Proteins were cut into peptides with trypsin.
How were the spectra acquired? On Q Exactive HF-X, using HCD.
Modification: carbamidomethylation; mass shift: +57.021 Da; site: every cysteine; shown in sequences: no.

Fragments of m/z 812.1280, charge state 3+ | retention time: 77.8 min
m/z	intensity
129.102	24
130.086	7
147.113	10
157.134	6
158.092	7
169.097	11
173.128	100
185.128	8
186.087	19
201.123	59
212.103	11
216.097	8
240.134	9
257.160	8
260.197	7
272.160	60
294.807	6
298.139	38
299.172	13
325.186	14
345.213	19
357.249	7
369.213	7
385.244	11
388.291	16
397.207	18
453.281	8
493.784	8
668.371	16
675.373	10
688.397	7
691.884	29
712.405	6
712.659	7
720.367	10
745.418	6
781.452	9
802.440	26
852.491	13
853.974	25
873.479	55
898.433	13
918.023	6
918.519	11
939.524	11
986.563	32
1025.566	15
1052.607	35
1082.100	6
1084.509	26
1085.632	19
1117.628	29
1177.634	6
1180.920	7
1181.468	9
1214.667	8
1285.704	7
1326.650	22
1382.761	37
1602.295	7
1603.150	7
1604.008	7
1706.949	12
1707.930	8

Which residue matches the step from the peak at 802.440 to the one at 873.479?
Delta = 71.039; match: alanine (A) (residue mass 71.037).

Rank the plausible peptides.
TVALSQKPNIPAEVLANNADKLK
Probability correct: 99%

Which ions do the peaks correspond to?
173.128 a2; 272.160 b3; 201.123 b2; 873.479 y8; 298.139 internal-PAE; 1382.761 y13; 1052.607 b10; 986.563 y9; 1117.628 y21^2; 691.884 y13^2; 802.440 y7; 853.974 y16^2; 129.102 y1-H2O; 186.087 internal-AN; 1085.632 y10; 397.207 internal-PAEV; 388.291 y3; 1025.566 y19^2; 325.186 internal-PNI; 299.172 internal-LAN; 1706.949 y16; 169.097 internal-PA; 385.244 b4; 939.524 b9; 212.103 internal-PN; 918.519 y17^2 isotope; 675.373 b13^2; 147.113 y1; 781.452 b15^2; 453.281 internal-KPNI; 1214.667 y11; 216.097 internal-SQ; 493.784 y9^2; 185.128 internal-AL; 257.160 internal-QK; 130.086 y1-NH3; 688.397 y6; 1285.704 y12; 158.092 internal-AN-CO; 357.249 a4; 260.197 y2; 918.023 y17^2; 157.134 internal-AL-CO; 1082.100 y20^2; 745.418 y21^3